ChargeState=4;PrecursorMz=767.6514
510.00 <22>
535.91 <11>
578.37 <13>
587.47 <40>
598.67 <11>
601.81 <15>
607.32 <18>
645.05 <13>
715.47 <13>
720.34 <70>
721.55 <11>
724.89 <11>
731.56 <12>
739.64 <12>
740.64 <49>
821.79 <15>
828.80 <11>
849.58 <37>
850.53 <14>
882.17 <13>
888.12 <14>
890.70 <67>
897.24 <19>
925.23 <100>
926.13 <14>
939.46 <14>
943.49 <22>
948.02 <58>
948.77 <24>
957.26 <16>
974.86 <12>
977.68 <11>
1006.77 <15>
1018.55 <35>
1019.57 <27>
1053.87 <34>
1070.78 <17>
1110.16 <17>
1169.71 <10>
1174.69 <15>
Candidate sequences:
- DRDDVNVEIVFLHNIS(+27.99)PNLELEALFK, 0.90
PTMs: formylation on S16
Elemental formula: C138H215N35O44
Calculated mass: 3066.5662 Da
Cleavages seen: 12 of 25
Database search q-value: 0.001
Order taken from the database: D1-N6, V7-E8, F11-I15, P17-N18, E22-A23, L24-F25
Fragment ions:
| m/z | ion |
|---|---|
| 578.37 | b10^2 |
| 587.47 | y10^2 |
| 607.32 | y5 |
| 645.05 | y11^2 |
| 715.47 | b6 |
| 720.34 | y6 |
| 740.64 | b19^3 |
| 849.58 | y7 |
| 850.53 | y7 iso1 |
| 888.12 | b23^3 |
| 890.70 | b15^2 |
| 943.49 | b8 |
| 948.02 | b16^2 |
| 957.26 | y16^2 |
| 974.86 | b25^3 |
| 1006.77 | y17^2 |
| 1053.87 | b18^2 |
| 1110.16 | b19^2 |
| 1174.69 | b20^2 |

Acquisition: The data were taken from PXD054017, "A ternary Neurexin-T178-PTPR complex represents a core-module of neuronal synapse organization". The study's record names Mus musculus and Rattus norvegicus. Experimental condition: material: brain membrane fraction; treatment: affinity purification with anti-NRX1-3; method: Orbitrap Elite, CID top10. Digestion: trypsin. Tandem mass spectra were obtained by CID. Low-resolution MS/MS; allow 0.5 m/z on fragment masses.